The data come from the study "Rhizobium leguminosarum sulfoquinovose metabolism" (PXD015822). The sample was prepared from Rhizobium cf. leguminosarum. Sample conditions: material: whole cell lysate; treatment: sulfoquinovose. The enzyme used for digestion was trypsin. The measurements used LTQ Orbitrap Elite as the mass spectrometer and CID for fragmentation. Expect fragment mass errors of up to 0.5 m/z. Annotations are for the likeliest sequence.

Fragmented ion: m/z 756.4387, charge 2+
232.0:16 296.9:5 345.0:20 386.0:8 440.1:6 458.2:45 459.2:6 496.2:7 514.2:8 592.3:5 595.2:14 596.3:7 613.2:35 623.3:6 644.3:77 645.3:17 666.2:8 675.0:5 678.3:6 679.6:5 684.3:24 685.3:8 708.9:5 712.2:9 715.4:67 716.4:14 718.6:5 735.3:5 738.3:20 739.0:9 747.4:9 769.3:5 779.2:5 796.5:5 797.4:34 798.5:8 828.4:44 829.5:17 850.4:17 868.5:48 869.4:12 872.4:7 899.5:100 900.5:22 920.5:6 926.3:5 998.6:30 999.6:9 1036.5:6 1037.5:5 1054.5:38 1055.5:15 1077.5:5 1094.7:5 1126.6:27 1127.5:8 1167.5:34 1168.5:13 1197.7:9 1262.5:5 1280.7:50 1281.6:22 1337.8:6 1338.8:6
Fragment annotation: 899.5 y8 | 644.3 y5 | 715.4 y6 | 1280.7 b13 | 868.5 b10 | 458.2 y4 | 828.4 y7 | 1054.5 b11 | 613.2 b7 | 797.4 b9 | 1167.5 b12 | 998.6 y9 | 1126.6 y10 | 684.3 b8 | 1281.6 b13+i | 900.5 y8+i | 345.0 y3 | 850.4 b10-18 | 645.3 y5+i | 829.5 y7+i | 232.0 y2 | 1055.5 b11+i | 716.4 y6+i | 595.2 b7-18 | 1168.5 b12+i | 869.4 b10+i | 1197.7 y11 | 747.4 parent-18^2 | 999.6 y9+i | 386.0 b5 | 685.3 b8+i | 666.2 b8-18 | 514.2 b6 | 798.5 b9+i | 1127.5 y10+i | 496.2 b6-18 | 678.3 y13^2 | 459.2 y4+i | 1036.5 b11-18
Plausible peptides:
  GVSAAQVALAWLIGR | firm, 99%
Modified residues: none | Molecular formula: C69H114N20O18 | Precursor mass error: +0.6 ppm | Backbone bonds with an ion: 11 of 14 | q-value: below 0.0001